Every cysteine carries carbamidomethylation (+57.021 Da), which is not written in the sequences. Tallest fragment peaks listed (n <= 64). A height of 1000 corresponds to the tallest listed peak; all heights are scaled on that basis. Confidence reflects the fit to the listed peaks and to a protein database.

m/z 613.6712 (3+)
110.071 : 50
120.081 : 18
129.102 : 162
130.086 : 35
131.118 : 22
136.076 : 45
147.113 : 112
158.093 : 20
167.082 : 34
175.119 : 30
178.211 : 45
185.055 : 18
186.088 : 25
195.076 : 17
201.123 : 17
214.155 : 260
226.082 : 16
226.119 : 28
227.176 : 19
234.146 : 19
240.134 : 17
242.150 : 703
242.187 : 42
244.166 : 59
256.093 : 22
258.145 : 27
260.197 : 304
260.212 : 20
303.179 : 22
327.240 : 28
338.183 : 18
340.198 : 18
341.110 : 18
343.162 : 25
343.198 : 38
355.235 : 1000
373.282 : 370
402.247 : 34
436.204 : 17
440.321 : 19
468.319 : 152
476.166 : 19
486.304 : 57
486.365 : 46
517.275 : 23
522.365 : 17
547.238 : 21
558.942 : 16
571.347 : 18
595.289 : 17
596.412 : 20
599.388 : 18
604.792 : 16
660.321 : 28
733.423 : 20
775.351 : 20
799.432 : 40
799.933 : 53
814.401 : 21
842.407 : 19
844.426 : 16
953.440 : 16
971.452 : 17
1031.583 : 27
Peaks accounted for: none
Peptide: not identified

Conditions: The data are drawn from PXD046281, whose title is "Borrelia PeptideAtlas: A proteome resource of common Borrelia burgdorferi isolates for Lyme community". The sample was prepared from Borreliella burgdorferi. Conditions of this sample: run type: fraction series; strain: B31-5A4; extract: total proteome, high pH reversed-phase fractionation; fraction: fraction 4.